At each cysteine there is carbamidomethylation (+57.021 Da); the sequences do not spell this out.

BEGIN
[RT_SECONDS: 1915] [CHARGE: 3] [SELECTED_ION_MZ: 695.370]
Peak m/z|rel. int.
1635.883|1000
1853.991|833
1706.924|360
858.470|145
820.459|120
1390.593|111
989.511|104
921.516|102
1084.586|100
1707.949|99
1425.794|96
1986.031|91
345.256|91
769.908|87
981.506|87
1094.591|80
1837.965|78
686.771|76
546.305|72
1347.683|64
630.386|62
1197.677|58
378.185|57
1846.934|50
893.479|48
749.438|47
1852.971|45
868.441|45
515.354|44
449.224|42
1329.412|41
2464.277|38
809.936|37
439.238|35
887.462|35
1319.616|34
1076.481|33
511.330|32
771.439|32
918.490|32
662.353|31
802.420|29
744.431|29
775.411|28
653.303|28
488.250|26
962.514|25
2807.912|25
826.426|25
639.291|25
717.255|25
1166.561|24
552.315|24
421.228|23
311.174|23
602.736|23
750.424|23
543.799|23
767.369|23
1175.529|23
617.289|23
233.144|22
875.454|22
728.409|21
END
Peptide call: VMFAPNVQLYTATHPLGPK
P(correct): 98%
Molecular formula: C97H150N24O25S; Calculated mass: 2083.0925 Da; Matched intensity: 58%; Backbone bonds with an ion: 11 of 18; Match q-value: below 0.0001; Residues the ladder does not order: N6-Q8, T13-H14, P15-K19
Fragment assignments: 511.33 = y5 | 749.44 = y7 | 820.46 = y8 | 921.52 = y9 | 1084.59 = y10 | 1197.68 = y11 | 769.91 = y14²⁺ | 1635.88 = y15 | 1706.92 = y16 | 1853.99 = y17 | 662.35 = y18³⁺ | 378.19 = b3 | 449.22 = b4 | 887.46 = b8 | 809.94 = y15-NH3²⁺ | 918.49 = y17-H2O²⁺ | 421.23 = a4 | 311.17 = internal-PNV | 552.32 = internal-PNVQL

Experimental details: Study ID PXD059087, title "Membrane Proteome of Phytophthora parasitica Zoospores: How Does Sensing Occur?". Sampled organism(s): Phytophthora nicotianae. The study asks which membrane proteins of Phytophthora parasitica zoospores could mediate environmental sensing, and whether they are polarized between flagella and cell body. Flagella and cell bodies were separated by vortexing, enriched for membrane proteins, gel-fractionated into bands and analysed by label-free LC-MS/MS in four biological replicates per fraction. The sample: material: zoospore flagella membrane fraction; time: zoospore stage; medium: V8 liquid medium, then 2% water agar for 7 days, zoospores released in water; extract: membrane-enriched (Mem-PER), SDS-PAGE gel band in-gel tryptic digest. Protein digestion was performed with trypsin. Source instrument: timsTOF Pro.